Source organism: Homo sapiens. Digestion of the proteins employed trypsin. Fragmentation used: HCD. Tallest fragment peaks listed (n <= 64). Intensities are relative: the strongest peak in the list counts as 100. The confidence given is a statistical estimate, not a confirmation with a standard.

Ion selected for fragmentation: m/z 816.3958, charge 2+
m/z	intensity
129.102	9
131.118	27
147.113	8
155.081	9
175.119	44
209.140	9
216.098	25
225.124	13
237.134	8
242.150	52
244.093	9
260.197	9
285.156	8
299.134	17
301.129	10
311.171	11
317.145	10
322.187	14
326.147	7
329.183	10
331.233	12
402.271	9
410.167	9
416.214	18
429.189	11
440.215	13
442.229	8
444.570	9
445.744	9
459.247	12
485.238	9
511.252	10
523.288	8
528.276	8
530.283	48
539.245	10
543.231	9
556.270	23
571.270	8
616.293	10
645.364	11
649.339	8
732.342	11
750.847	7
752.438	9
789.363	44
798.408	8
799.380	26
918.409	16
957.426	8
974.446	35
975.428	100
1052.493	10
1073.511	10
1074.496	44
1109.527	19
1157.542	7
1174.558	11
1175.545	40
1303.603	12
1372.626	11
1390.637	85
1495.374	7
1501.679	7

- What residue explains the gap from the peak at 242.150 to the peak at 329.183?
  Observed difference: 87.033. Matching residue: serine (S). Residue mass: 87.032.

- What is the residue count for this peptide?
  Residues: 15.

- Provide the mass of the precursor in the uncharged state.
  Result 1630.777 Da; calc: (m/z − 1.00728) × 2.

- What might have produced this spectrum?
  IQSQTVGQ(+0.98)GSDAHFR (0.98)

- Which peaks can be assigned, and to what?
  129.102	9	unknown
131.118	27	unknown
147.113	8	unknown
155.081	9	unknown
175.119	44	y1
209.140	9	unknown
216.098	25	int. QS
225.124	13	b2-NH3
237.134	8	unknown
242.150	52	b2
244.093	9	int. GQ(+0.98)G
260.197	9	unknown
285.156	8	unknown
299.134	17	int. SQT-H2O
301.129	10	unknown
311.171	11	b3-H2O
317.145	10	int. SQT
322.187	14	y2
326.147	7	unknown
329.183	10	b3
331.233	12	unknown
402.271	9	unknown
410.167	9	unknown
416.214	18	int. SQTV
429.189	11	unknown
440.215	13	b4-NH3
442.229	8	unknown
444.570	9	unknown
445.744	9	unknown
459.247	12	y3
485.238	9	unknown
511.252	10	unknown
523.288	8	unknown
528.276	8	unknown
530.283	48	y4
539.245	10	unknown
543.231	9	unknown
556.270	23	unknown
571.270	8	unknown
616.293	10	unknown
645.364	11	unknown
649.339	8	unknown
732.342	11	y6
750.847	7	y14-H2O^2
752.438	9	unknown
789.363	44	y7
798.408	8	unknown
799.380	26	unknown
918.409	16	y8
957.426	8	y9-H2O
974.446	35	unknown
975.428	100	y9
1052.493	10	unknown
1073.511	10	unknown
1074.496	44	y10
1109.527	19	unknown
1157.542	7	y11-H2O
1174.558	11	unknown
1175.545	40	y11
1303.603	12	y12
1372.626	11	y13-H2O
1390.637	85	y13
1495.374	7	unknown
1501.679	7	y14-NH3

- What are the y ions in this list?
  y1, y2, y3, y4, y6, y7, y8, y9, y10, y11, y12 and y13.

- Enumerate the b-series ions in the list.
  b2 and b3.

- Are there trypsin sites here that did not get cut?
  It has none.

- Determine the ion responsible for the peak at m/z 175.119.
  Peak m/z 175.119 -> y1: the last residue (R), charge 1+.